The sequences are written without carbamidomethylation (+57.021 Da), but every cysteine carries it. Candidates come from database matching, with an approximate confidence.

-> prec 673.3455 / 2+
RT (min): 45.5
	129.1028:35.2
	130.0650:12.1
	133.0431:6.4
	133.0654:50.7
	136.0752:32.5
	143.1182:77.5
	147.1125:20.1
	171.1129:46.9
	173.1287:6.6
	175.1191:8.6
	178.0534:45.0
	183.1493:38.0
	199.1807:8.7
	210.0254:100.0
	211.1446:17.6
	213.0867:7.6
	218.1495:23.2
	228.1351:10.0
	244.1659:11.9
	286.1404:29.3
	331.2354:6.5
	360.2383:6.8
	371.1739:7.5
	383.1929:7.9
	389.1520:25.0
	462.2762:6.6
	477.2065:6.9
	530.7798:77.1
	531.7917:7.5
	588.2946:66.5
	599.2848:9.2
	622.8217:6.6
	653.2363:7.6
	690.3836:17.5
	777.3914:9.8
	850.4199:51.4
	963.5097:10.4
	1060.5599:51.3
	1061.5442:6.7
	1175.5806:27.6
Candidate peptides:
#1 GIDPICLDMLAK [0.99]
Chemical formula: C58H100N14O18S2; Calculated mass: 1344.6781 Da; Mass error: -1.3 ppm; Matched intensity: 66%; Cleavages seen: 9 of 11; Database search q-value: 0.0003; Protein: T-complex protein 1 subunit zeta (cct6, Q76NU3); Precursor neutral mass: 1344.676 Da
Identified fragments: 147.1125 (y1) | 218.1495 (y2) | 331.2354 (y3) | 462.2762 (y4) | 690.3836 (y6) | 850.4199 (y7) | 963.5097 (y8) | 1060.5599 (y9) | 530.7798 (y9^2+) | 1175.5806 (y10) | 588.2946 (y10^2+) | 171.1129 (b2) | 286.1404 (b3) | 383.1929 (b4) | 129.1028 (y1-H2O) | 143.1182 (a2) | 183.1493 (int PI-CO) | 211.1446 (int PI) | 213.0867 (int DP) | 371.1739 (int PIC) | 389.1520 (int CLD) | 599.2848 (int PICLD) | 133.0431 (C(cam) immonium)

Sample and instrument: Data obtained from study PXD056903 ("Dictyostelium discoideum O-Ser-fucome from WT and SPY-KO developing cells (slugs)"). Sample origin: Dictyostelium discoideum. O-fucosylated proteins of Dictyostelium discoideum slugs were captured by immunoprecipitation with anti-O-Ser-fucose antibodies. Wild-type AX3 was compared with a spy knockout lacking the O-fucosyltransferase, using three biological replicates with three technical replicates each. Digestion was done with trypsin. The instrument was Q Exactive Plus, and the fragmentation method was HCD.